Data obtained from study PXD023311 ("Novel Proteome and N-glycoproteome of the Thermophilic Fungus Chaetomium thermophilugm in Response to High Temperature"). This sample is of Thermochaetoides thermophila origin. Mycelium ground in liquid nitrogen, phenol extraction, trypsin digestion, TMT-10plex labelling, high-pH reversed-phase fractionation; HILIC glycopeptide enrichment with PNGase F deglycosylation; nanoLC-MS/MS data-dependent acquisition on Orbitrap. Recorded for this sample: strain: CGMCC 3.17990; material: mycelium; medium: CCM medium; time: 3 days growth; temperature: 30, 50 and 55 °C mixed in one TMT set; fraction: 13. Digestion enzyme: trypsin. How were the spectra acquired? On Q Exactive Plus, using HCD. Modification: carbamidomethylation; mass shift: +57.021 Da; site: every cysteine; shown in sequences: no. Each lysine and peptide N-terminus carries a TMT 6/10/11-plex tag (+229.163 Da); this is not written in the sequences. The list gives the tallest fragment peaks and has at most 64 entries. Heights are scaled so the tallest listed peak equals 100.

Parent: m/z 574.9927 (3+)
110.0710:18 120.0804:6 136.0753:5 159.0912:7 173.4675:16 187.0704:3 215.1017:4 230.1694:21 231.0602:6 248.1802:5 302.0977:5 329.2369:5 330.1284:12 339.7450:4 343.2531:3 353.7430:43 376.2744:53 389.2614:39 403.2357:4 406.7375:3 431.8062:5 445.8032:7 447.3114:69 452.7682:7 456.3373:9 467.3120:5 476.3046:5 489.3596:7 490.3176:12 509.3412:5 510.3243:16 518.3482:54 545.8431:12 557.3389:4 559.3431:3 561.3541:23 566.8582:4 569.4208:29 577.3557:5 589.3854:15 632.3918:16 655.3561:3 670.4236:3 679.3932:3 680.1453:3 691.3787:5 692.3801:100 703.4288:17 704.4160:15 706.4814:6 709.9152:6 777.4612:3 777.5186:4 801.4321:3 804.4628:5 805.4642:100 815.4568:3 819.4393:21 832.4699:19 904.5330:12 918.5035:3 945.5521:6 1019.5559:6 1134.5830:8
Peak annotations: 376.2744 [y1+]; 447.3114 [y2+]; 518.3482 [y3+]; 589.3854 [y4+]; 704.4160 [y5+]; 819.4393 [y6+]; 918.5035 [y7+]; 329.2369 [b1+]; 476.3046 [b2+]; 577.3557 [b3+]; 692.3801 [b4+]; 805.4642 [b5+]; 904.5330 [b6+]; 1019.5559 [b7+]; 1134.5830 [b8+]; 801.4321 [y6-H2O+]; 559.3431 [b3-H2O+]; 187.0704 [internal-DA]; 215.1017 [internal-VD]; 231.0602 [internal-DD]; 302.0977 [internal-DDA]; 330.1284 [internal-VDD]; 120.0804 [immonium F]; 230.1694 [tag ion]
Call: VFTDIVDDAAAK
Confidence in the match: secure, 99%
Theoretical neutral mass: 1721.9605 Da; Precursor mass error: -2.5 ppm; Explained intensity: 58%; From protein: GB1/RHD3-type G domain-containing protein (SEY1, G0RYQ1); Protein's organism: Chaetomium thermophilum; Neutral mass: 1721.956 Da
Probably mixed in: LILHAIEAAANK (3+, m/z 574.69): 456.3373 [b2+]; 490.3176 [y2+]; 561.3541 [y3+]; 569.4208 [b3+]; 632.3918 [y4+]; 703.4288 [y5+]; 706.4814 [b4+]; 777.5186 [b5+]; 832.4699 [y6+]; 945.5521 [y7+]